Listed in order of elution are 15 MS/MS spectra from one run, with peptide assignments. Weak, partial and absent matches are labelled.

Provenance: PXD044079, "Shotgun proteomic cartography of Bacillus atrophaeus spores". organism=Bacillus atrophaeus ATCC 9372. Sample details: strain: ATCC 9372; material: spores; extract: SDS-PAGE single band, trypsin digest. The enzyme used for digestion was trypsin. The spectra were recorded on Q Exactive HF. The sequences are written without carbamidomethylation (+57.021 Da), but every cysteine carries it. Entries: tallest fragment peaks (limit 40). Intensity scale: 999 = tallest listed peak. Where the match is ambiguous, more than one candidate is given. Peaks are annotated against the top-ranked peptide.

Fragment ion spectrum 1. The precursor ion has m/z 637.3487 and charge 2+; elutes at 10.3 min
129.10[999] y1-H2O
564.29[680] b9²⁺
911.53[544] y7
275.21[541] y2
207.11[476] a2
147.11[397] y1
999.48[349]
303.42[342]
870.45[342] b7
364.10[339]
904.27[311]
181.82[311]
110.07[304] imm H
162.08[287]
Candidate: SFQHKEIEKK - 0.90
Elemental formula: C57H92N16O17
Error: +0.2 ppm

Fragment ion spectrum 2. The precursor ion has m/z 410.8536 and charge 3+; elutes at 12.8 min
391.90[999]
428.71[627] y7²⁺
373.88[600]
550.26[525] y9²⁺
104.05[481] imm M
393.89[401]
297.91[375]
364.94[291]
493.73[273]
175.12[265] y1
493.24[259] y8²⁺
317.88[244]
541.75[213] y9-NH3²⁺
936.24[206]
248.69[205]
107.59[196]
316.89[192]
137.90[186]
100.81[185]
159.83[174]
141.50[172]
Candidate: MNEGAEHMRR - 0.90
Elemental formula: C47H79N19O16S2
Error: -0.3 ppm

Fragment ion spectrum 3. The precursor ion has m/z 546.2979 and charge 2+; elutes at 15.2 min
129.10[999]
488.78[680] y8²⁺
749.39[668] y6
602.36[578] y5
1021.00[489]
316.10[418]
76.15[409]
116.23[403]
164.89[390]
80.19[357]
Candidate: DKVM[Oxidation]GELKR - 0.90
Elemental formula: C45H82N14O15S
Error: +0.7 ppm

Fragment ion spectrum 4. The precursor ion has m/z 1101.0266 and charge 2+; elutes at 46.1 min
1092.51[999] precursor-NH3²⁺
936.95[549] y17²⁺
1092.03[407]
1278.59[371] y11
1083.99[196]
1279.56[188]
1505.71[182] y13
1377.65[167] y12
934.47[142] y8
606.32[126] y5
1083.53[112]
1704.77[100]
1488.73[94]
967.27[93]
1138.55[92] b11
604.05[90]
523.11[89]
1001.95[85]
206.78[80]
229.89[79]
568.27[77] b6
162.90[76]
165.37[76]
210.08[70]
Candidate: QAEPAAQQVSQEAQEESKSR - 0.90
Elemental formula: C88H145N29O37
Error: +1.4 ppm

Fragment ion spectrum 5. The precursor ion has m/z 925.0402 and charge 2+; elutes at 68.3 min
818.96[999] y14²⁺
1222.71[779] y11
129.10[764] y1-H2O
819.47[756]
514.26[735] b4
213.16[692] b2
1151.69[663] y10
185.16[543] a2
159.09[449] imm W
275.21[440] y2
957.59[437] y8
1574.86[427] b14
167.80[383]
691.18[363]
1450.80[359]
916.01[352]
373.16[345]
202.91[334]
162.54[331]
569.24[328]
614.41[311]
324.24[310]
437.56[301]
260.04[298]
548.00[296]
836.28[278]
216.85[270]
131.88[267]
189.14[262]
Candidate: IVWDIAGHKVVNELKK - 0.90
Elemental formula: C86H141N23O22
Error: +2.0 ppm

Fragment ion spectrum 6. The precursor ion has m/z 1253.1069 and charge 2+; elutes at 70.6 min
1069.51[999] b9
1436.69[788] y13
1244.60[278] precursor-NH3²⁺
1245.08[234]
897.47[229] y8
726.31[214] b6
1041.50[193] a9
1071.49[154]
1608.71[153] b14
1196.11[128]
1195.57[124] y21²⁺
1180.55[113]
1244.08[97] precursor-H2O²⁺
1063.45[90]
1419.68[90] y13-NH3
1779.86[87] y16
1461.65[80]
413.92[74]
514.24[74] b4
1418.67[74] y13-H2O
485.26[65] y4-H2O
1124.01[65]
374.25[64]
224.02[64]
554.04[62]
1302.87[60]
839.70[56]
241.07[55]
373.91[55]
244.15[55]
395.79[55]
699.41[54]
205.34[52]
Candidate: DRQNPDMLVPPETDHGTVENLK - 0.60; else another sequence or form - 0.40

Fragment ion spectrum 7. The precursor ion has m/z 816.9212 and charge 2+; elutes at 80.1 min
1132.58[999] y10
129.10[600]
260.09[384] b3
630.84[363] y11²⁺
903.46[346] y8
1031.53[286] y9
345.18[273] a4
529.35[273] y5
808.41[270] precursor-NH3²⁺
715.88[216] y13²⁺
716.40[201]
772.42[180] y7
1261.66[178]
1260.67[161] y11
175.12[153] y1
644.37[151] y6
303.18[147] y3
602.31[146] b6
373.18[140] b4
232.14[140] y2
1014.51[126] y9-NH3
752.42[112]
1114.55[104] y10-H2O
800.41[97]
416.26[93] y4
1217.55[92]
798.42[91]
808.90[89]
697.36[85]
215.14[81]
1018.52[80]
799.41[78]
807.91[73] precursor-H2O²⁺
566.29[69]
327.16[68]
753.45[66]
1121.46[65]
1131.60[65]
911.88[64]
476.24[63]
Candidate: SDGLKTQMQDIIAGR - 0.99
Elemental formula: C67H117N21O24S
Error: -1.4 ppm

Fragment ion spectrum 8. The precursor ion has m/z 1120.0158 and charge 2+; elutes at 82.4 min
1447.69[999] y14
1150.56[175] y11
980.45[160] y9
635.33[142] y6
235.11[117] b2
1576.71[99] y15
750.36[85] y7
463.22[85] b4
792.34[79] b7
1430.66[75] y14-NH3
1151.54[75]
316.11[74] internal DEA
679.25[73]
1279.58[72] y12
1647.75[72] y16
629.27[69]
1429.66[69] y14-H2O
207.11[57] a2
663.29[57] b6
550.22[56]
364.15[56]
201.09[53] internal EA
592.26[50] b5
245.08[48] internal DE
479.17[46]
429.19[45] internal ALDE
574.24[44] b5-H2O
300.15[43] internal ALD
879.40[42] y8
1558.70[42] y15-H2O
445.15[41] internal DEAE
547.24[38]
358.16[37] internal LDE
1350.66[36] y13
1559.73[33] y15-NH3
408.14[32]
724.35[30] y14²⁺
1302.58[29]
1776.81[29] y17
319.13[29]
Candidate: YALDEAEPAEGITEDSSNTVK - 0.99
Elemental formula: C94H147N23O40
Error: -0.2 ppm

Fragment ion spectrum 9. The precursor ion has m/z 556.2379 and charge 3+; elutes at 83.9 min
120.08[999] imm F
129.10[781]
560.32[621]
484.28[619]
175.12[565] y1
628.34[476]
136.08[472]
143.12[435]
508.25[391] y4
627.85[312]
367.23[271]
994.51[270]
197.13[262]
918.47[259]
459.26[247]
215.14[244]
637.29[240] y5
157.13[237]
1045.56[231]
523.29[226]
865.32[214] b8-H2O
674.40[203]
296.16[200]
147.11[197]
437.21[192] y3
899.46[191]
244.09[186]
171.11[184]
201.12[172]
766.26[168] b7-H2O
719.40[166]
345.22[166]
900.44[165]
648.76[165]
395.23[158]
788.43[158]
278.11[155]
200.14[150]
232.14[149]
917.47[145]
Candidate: ETEDGHDVFEAFDR - 0.90
Elemental formula: C71H99N19O28
Error: +0.7 ppm

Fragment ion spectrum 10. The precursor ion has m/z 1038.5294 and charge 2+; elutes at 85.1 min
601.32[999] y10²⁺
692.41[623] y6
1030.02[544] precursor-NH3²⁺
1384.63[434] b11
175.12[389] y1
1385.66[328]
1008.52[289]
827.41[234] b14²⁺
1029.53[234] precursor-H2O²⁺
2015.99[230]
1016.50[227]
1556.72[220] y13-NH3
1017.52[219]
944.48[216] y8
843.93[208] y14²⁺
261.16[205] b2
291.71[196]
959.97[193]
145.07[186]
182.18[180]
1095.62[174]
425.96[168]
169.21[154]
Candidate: IFEIEQDTRHDVVAFTR - 0.90
Elemental formula: C92H142N26O29
Error: +0.3 ppm

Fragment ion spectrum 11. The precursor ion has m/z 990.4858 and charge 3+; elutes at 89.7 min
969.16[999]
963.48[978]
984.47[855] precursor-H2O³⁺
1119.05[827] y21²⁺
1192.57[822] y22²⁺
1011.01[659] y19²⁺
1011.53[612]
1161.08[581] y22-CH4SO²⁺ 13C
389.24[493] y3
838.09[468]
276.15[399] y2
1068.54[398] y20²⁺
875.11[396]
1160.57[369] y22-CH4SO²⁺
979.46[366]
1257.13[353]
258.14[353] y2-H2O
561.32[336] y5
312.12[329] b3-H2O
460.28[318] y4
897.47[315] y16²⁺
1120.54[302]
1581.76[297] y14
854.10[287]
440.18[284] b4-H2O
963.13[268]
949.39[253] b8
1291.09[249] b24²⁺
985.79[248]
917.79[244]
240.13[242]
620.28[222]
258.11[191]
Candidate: EAEQKM[Oxidation]TDGAVLVTTSTDRDMITALEK - 0.90
Elemental formula: C122H209N33O48S2
Error: -0.5 ppm

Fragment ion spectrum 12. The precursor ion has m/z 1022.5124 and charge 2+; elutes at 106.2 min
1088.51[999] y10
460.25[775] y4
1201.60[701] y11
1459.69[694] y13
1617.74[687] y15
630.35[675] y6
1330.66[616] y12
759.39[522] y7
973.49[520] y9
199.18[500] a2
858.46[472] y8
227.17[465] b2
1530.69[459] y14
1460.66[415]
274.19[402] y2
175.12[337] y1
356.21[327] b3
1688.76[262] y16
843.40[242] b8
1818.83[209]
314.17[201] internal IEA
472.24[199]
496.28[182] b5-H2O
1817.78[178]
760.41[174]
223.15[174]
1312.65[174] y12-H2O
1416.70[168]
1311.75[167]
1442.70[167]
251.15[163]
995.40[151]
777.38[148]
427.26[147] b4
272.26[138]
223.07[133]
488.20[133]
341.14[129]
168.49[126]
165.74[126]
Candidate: IIEASAEELDDVEGIGEVR - 0.99
Elemental formula: C86H142N22O35
Error: +4.6 ppm

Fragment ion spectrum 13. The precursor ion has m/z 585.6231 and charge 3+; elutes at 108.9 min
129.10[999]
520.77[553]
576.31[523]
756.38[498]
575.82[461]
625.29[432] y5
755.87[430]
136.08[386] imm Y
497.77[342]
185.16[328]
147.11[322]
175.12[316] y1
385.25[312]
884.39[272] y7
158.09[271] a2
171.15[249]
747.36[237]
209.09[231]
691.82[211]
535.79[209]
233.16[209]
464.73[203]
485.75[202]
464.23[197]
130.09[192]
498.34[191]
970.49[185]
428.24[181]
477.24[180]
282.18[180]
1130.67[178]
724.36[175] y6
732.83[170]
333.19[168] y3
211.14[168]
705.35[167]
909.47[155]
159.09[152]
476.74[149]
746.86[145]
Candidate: NAPIAYLQCVYESAR - 0.90
Elemental formula: C77H119N21O24S
Error: +1.0 ppm

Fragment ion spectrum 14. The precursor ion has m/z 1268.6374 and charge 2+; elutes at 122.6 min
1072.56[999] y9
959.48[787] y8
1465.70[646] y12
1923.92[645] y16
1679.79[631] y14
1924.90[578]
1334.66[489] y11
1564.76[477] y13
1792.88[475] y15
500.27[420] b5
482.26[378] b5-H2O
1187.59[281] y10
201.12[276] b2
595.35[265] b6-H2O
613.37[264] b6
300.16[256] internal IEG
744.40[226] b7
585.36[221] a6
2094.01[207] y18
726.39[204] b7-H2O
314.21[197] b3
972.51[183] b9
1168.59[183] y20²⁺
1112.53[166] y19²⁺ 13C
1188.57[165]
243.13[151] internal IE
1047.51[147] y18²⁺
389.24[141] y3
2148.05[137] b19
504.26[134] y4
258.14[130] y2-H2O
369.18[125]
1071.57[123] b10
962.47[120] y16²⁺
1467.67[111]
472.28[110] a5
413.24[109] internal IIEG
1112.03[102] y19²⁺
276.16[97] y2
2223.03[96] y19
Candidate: SIIEGIMLDVMFDLPSRDDIEK - 0.99
Elemental formula: C111H182N26O37S2
Error: +0.1 ppm

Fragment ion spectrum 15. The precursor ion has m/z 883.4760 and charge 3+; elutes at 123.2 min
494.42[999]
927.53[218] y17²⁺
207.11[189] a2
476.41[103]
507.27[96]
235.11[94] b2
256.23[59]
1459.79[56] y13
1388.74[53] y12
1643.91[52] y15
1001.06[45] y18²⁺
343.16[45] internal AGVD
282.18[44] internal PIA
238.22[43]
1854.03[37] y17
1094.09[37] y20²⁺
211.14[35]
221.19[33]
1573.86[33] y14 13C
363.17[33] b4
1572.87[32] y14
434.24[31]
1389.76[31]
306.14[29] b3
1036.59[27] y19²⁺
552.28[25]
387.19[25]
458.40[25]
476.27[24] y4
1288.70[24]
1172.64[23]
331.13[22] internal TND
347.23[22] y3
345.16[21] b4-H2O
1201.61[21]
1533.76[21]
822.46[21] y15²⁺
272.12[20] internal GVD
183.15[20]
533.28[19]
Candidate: SFAGVDAFPIALATNDVEKIIETVK - 0.99
Elemental formula: C121H194N28O38
Error: -1.8 ppm